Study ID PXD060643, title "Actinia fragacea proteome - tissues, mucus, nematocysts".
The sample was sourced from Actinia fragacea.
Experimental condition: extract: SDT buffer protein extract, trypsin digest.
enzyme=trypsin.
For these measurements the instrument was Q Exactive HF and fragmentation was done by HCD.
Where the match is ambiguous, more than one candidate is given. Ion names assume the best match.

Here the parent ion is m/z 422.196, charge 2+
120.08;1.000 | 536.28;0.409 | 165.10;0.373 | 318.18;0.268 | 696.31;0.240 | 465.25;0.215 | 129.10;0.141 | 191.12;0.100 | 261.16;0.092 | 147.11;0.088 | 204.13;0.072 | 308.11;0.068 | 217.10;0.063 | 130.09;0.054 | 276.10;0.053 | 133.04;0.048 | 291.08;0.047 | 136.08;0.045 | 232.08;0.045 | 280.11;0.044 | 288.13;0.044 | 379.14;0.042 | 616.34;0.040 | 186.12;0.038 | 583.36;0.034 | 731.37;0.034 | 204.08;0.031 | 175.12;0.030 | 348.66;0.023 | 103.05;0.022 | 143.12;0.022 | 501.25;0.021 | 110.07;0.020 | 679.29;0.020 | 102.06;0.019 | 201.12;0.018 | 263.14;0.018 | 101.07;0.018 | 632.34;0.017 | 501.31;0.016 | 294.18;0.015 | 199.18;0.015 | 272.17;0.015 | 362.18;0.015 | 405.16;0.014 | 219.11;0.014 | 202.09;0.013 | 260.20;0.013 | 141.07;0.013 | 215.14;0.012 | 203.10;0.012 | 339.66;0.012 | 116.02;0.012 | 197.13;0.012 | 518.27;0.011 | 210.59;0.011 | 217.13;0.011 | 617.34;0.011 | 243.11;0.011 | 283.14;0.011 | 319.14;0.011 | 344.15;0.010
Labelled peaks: 120.08 [immonium F]; 129.10 [y1-H2O]; 130.09 [y1-NH3]; 133.04 [immonium C(cam)]; 147.11 [y1]; 186.12 [y2-H2O]; 191.12 [int(AF-CO)]; 204.08 [int(C[Carbamidomethyl]A-CO)]; 204.13 [y2]; 219.11 [int(AF)]; 232.08 [int(C[Carbamidomethyl]A)]; 261.16 [y3]; 280.11 [a2]; 308.11 [b2]; 318.18 [y4]; 319.14 [int(FGGG)]; 348.66 [y7++]; 379.14 [b3]; 465.25 [y5]; 536.28 [y6]; 679.29 [y7-NH3]; 696.31 [y7]
Plausible peptides:
  FC[Carbamidomethyl]AFGGGK [99%]
Formula: C38H54N10O10S | Theoretical neutral mass: 842.3745 Da | Cleavages seen: 7 of 7 | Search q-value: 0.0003 | Observed mass: 842.377 Da